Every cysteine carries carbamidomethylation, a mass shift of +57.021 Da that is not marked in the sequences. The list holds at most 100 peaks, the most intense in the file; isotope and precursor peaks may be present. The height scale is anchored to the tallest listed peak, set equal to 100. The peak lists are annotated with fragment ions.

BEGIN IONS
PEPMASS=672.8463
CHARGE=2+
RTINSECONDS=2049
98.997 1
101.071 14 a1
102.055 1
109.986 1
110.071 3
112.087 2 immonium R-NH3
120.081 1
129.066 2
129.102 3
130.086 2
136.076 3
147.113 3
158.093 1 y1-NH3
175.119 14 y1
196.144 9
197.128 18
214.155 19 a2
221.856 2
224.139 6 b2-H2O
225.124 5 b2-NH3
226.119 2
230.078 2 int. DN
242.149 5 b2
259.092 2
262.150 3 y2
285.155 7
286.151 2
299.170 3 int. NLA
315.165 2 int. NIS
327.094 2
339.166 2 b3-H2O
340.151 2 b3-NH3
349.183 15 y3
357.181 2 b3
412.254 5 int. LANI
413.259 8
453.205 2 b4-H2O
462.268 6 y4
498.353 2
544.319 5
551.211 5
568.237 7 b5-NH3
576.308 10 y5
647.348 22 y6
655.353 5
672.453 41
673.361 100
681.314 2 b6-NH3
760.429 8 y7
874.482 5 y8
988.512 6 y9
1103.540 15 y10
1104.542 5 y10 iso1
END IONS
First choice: QLDNNLANISSR
Confidence in the match: 99%
Formula: C54H93N19O21 | Calculated mass: 1343.6793 Da | Precursor error: -1.0 ppm | Matched intensity: 45% | Source protein: CDP-diacylglycerol pyrophosphatase (cdh, Q8X7A5) | Observed mass: 1343.678 Da | Residues whose order the peaks leave open: Q1-L2

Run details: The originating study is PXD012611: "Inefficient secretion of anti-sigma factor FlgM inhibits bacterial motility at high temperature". Taxon: Escherichia coli. Protein digestion was performed with trypsin. Recorded on Q Exactive.